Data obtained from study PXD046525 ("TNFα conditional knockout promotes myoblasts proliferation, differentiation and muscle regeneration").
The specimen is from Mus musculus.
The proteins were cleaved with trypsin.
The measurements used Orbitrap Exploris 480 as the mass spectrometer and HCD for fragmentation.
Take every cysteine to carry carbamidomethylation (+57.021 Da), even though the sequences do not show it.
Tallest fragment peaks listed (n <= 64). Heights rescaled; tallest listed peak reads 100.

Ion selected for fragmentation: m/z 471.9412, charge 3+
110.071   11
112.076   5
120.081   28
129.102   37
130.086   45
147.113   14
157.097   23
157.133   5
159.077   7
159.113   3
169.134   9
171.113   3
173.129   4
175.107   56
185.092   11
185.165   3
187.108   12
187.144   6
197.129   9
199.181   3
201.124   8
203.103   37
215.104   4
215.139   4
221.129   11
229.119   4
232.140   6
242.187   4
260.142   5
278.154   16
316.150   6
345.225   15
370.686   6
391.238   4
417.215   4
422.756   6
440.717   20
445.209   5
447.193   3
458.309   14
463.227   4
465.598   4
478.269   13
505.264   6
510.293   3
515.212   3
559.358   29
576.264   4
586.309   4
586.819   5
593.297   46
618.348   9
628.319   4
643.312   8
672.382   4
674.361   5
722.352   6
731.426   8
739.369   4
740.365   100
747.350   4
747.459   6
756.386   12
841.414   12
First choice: IKPSESNVTILGR
Confidence in the match: 90%
Mass error: +2.1 ppm
Bond coverage: 6 of 12
Protein's organism: Mus musculus
Residues whose order the peaks leave open: I1-K2, P3-N7, G12-R13
Ion assignments:
y2 232.140
b2 242.187
y3 345.225
y4 458.309
y5 559.358
y11²⁺ 586.819
b7-NH3 739.369
b7 756.386